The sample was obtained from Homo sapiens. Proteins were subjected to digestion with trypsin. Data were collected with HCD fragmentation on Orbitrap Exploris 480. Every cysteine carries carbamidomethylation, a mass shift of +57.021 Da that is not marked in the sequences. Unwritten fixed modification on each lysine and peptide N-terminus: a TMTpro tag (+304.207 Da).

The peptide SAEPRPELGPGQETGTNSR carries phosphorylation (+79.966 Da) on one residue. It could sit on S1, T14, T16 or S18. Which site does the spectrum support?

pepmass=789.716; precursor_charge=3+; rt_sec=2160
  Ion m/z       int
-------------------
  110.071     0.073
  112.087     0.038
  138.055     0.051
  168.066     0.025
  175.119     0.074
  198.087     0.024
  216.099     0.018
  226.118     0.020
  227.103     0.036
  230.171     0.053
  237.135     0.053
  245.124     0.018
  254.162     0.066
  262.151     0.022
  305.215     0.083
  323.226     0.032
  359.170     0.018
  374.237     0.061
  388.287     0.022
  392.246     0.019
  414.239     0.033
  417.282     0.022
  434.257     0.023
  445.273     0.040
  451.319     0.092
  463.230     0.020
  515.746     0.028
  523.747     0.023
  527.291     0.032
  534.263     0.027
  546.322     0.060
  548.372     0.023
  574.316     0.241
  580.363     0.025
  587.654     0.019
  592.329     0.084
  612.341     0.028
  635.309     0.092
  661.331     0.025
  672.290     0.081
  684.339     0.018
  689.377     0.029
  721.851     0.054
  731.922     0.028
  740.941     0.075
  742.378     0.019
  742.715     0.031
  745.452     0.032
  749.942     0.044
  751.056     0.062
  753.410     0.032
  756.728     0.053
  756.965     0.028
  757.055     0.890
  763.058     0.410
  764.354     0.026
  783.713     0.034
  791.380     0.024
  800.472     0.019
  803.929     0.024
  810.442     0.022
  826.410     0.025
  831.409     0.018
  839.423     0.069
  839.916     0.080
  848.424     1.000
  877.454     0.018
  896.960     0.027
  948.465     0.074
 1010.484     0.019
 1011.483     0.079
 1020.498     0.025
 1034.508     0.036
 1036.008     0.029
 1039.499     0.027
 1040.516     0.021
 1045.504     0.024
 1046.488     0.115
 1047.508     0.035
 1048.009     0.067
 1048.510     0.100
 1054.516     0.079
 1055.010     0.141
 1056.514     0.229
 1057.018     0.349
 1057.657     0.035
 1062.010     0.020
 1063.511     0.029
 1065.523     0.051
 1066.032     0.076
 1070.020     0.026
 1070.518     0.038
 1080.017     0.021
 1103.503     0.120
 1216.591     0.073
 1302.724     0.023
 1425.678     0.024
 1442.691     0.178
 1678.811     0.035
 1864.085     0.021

Fits S1, not T14: y16++ at 848.424, y11 at 1103.503 and y14 at 1442.691. Agreement with y16++ at 848.424, y11 at 1103.503 and y14 at 1442.691 is found for S1 but not for T16. For y16++ at 848.424, y11 at 1103.503 and y14 at 1442.691, S1 gives a match and placement on S18 gives none. The modification lies on S1, hence S(ph)AEPRPELGPGQETGTNSR.

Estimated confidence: almost certain
Annotated peaks: 175.12 y1; 262.15 y2; 534.26 y5; 635.31 y6; 764.35 y7; 1046.49 y10; 523.75 y10++; 1103.50 y11; 1216.59 y12; 1442.69 y14; 721.85 y14++; 848.42 y16++; 948.47 y18++; 672.29 b3; 463.23 b5++; 661.33 b9++; 245.12 y2-NH3; 359.17 y3-NH3; 791.38 y15-NH3++; 1678.81 y16-NH3; 839.42 y16-H2O++; 839.92 y16-NH3++; 445.27 b2-H3PO4; 574.32 b3-H3PO4; 414.24 b5-H3PO4++; 527.29 b7-H3PO4++; 612.34 b9-H3PO4++; 689.38 b11-H3PO4++; 753.41 b12-H3PO4++; 896.96 b15-H3PO4++; 757.06 parent-H3PO4+++; 783.71 parent-H2O+++; 198.09 int TN-H2O; 216.10 int TN; 227.10 int EP; 254.16 int PR; 112.09 Imm-R-NH3; 305.22 cleaved tag